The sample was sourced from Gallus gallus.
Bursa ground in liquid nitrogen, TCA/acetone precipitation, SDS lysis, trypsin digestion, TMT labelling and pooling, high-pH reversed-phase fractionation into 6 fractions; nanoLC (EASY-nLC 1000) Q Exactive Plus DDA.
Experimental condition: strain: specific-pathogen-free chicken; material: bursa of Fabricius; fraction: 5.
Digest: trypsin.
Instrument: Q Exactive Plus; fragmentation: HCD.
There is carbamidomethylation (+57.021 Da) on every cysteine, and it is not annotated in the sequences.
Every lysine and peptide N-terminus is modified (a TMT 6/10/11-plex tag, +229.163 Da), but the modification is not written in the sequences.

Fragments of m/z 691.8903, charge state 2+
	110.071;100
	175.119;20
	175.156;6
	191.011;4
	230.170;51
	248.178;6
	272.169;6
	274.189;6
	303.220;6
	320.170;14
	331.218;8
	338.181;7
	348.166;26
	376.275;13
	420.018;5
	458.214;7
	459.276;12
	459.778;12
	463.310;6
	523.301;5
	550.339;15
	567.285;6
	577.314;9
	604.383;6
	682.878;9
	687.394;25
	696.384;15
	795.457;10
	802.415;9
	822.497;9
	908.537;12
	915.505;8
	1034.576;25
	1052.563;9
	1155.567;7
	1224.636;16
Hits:
- THIDVIHYR, probability 0.99
Modifications: only the fixed ones | Calculated monoisotopic mass: 1381.7669 Da | Backbone bonds with an ion: 8 of 8 | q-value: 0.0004 | Source protein: DNA replication licensing factor MCM4 (MCM4, E1C2U4) | Position in protein: 410-418 | Protein's organism: Gallus gallus | Precursor neutral mass: 1381.766 Da
Annotated peaks: 110.07 (imm. H); 175.12 (y1); 230.17 (tag ion); 303.22 (a1); 320.17 (y2-H2O); 331.22 (b1); 338.18 (y2); 458.21 (y3-NH3); 523.30 (b7(2+)); 682.88 (p-H2O(2+)); 687.39 (y5); 696.38 (b4); 795.46 (b5); 802.42 (y6); 908.54 (b6); 915.51 (y7); 1052.56 (y8)